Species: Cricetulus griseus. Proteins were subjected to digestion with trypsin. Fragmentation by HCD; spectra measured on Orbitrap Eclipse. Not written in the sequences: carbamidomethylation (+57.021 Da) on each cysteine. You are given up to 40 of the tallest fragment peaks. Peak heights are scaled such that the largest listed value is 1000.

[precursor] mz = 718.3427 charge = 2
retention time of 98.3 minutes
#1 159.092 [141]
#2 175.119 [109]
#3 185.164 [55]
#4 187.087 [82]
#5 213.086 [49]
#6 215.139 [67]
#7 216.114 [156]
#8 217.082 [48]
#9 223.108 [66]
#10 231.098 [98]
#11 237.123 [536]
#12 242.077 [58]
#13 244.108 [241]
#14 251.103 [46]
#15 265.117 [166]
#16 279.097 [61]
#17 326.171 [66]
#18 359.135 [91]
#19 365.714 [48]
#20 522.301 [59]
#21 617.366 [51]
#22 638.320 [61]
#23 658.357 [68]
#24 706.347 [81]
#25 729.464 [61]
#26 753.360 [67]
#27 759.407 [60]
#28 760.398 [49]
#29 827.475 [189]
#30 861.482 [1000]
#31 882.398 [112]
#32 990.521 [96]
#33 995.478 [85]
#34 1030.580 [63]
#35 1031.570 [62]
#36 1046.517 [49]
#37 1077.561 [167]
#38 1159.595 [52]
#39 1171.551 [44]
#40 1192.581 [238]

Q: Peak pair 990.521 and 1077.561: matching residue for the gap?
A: With a residue mass of 87.032, serine (S) matches the gap of 87.040.

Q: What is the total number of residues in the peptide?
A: 12 residues long.

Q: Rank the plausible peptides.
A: GWDSEPFTLVER (99%)

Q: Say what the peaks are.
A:
- 861.482: y7
- 244.108: b2
- 1192.581: y10
- 1077.561: y9
- 216.114: a2
- 159.092: immonium W
- 175.119: y1
- 990.521: y8
- 359.135: b3
- 215.139: TL internal
- 617.366: y5
- 217.082: SE internal

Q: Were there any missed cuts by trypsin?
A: It has none.